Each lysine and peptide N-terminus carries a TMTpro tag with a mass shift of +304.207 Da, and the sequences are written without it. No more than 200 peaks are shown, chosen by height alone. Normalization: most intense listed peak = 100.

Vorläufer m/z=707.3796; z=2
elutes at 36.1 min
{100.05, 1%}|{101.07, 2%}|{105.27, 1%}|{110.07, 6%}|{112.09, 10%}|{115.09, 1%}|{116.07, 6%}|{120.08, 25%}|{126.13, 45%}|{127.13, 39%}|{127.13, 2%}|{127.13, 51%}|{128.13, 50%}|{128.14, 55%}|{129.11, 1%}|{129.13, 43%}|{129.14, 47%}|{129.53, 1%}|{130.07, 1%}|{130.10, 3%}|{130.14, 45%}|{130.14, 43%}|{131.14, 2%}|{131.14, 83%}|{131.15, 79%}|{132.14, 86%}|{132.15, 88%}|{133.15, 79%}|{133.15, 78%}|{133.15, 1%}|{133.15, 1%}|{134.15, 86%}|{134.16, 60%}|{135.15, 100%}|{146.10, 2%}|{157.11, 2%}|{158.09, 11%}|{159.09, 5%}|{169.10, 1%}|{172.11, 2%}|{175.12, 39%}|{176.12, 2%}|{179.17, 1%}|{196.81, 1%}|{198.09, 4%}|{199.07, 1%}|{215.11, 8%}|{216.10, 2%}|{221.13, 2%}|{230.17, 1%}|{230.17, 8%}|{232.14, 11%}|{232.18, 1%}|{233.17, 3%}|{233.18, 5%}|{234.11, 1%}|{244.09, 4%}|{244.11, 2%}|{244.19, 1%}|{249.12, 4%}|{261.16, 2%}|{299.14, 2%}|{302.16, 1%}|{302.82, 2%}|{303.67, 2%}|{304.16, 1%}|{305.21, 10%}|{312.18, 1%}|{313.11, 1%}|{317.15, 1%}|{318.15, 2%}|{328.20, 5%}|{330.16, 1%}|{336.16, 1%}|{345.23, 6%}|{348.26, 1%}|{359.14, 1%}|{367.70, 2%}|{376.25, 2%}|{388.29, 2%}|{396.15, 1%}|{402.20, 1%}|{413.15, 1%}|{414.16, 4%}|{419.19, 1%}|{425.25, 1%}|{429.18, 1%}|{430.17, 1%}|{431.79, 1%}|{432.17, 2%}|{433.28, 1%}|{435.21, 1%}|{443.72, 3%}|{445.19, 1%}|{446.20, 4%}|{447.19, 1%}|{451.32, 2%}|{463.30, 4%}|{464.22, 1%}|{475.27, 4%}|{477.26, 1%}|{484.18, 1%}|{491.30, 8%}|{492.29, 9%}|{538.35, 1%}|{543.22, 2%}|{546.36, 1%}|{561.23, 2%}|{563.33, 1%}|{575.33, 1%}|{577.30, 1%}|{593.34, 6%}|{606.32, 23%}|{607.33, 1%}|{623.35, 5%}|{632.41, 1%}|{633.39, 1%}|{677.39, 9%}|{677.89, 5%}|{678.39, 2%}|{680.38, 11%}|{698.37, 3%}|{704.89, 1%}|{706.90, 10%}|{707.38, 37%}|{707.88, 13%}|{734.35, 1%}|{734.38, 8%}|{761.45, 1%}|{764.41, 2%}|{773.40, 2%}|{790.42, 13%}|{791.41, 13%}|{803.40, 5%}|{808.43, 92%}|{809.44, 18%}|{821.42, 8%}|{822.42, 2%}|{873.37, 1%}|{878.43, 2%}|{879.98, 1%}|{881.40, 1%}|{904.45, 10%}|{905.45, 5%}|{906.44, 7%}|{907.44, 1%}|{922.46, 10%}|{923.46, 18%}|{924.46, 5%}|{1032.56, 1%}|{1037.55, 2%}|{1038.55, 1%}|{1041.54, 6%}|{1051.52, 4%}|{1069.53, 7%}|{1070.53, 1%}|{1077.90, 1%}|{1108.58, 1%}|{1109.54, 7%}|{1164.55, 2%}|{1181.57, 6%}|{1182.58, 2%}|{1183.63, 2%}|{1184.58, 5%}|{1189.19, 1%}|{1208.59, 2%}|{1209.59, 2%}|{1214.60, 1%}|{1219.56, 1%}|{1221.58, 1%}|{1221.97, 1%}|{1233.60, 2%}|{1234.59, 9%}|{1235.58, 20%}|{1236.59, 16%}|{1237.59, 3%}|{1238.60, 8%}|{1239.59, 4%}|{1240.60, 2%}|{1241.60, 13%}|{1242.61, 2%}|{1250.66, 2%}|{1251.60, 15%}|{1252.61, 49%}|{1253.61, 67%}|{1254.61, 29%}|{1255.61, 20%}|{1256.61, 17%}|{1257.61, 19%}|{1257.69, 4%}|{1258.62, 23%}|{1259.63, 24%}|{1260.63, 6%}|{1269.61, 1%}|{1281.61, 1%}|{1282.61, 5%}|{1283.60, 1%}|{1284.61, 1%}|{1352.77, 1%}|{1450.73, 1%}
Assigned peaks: 175.12 = y1 +R, 232.14 = y2 +G, 345.23 = y3 +I, 492.29 = y4 +F, 593.34 = y5 +T, 680.38 = y6 +S, 808.43 = y7 +Q, 923.46 = y8 +D, 491.30 = b1 +W, 606.32 = b2 +D, 734.38 = b3 +Q, 821.42 = b4 +S, 922.46 = b5 +T, 1069.53 = b6 +F, 157.11 = y1-H2O, 158.09 = y1-NH3, 215.11 = y2-NH3, 328.20 = y3-NH3, 475.27 = y4-NH3, 575.33 = y5-H2O, 790.42 = y7-H2O, 791.41 = y7-NH3, 906.44 = y8-NH3, 803.40 = b4-H2O, 904.45 = b5-H2O, 1051.52 = b6-H2O, 463.30 = a1, 1041.54 = a6, 698.37 = parent-H2O 2+, 707.38 = parent 2+, 198.09 = int QS-H2O, 216.10 = int QS, 221.13 = int TF-CO, 233.17 = int FI-CO, 244.09 = int DQ, 249.12 = int TF, 261.16 = int FI, 299.14 = int QST-H2O, 317.15 = int QST, 318.15 = int STF-H2O, 336.16 = int STF, 432.17 = int DQST, 464.22 = int QSTF, 101.07 = immonium Q, 112.09 = immonium R-NH3, 120.08 = immonium F, 129.11 = immonium R, 159.09 = immonium W, 305.21 = cleaved tag, 126.13 = reporter, 127.13 = reporter, 127.13 = reporter, 127.13 = reporter, 128.13 = reporter, 128.14 = reporter, 129.13 = reporter, 129.14 = reporter, 130.14 = reporter, 130.14 = reporter, 131.14 = reporter, 131.14 = reporter, 131.15 = reporter, 132.14 = reporter, 132.15 = reporter, 133.15 = reporter, 133.15 = reporter, 133.15 = reporter, 133.15 = reporter, 134.15 = reporter, 134.16 = reporter, 135.15 = reporter, 176.12 = y1 isotope, 607.33 = b2 isotope, 707.88 = parent 2+ isotope, 809.44 = y7 isotope, 822.42 = b4 isotope, 905.45 = b5-H2O isotope, 907.44 = y8-NH3 isotope, 924.46 = y8 isotope, 1070.53 = b6 isotope
Sequence: WDQSTFIGR
Assignment confidence: 0.90
Next best: WDQSTFLGR 0.05
Leucine and isoleucine cannot be told apart here.
PTMs: only the fixed ones
Elemental formula: C58[13C]7H97N15[15N]2O18
Calculated mass: 1412.7373 Da
Intensity explained: 75%
Observed mass: 1412.745 Da
Residues the ladder does not order: none

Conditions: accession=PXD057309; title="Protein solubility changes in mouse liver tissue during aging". Organism of origin: Mus musculus. Recorded for this sample: run type: fraction series; material: liver; fraction: 48. Peptides were generated by digestion with trypsin. Recorded with HCD fragmentation (instrument: Orbitrap Exploris 480).